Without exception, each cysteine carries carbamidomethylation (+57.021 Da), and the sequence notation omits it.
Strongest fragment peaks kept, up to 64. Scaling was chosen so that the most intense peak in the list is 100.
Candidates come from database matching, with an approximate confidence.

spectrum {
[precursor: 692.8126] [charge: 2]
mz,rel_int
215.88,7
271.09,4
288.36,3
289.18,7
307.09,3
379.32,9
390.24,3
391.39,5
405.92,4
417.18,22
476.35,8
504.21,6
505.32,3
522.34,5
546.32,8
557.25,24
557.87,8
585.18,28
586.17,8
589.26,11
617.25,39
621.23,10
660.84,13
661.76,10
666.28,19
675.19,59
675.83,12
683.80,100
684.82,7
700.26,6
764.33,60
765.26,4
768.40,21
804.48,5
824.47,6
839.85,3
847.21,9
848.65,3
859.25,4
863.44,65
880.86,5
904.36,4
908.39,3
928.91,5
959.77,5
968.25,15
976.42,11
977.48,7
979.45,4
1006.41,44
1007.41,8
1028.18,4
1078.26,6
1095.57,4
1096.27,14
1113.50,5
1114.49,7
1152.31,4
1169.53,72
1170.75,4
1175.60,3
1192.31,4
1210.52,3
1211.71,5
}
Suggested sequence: SQYE[+14.0157]VM[+15.9949]AEQNR, fairly high
Molecular formula: C56H89N17O22S
Bond coverage: 9 of 10
Protein match: Keratin, type I cytoskeletal 19 (KRT19, P08727)
Species: Homo sapiens
Peak identities: 271.09 [y2-H2O], 289.18 [y2], 379.32 [b3], 417.18 [y3], 504.21 [b4-H2O], 522.34 [b4], 546.32 [y4], 585.18 [y9(2+)], 617.25 [y5], 621.23 [b5], 683.80 [p-H2O(2+)], 764.33 [y6], 765.26 [y6+i], 768.40 [b6], 863.44 [y7], 968.25 [b8], 1006.41 [y8], 1007.41 [y8+i], 1169.53 [y9], 1210.52 [b10]

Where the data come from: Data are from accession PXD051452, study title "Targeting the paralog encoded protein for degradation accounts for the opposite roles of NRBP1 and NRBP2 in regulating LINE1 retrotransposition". Material from Homo sapiens was analysed. Recorded for this sample: strain: MCF-7; material: cells; extract: immunoprecipitate, in-gel trypsin digest. Protein cleavage by trypsin. Fragment masses are of low resolution, good to about 0.5 m/z.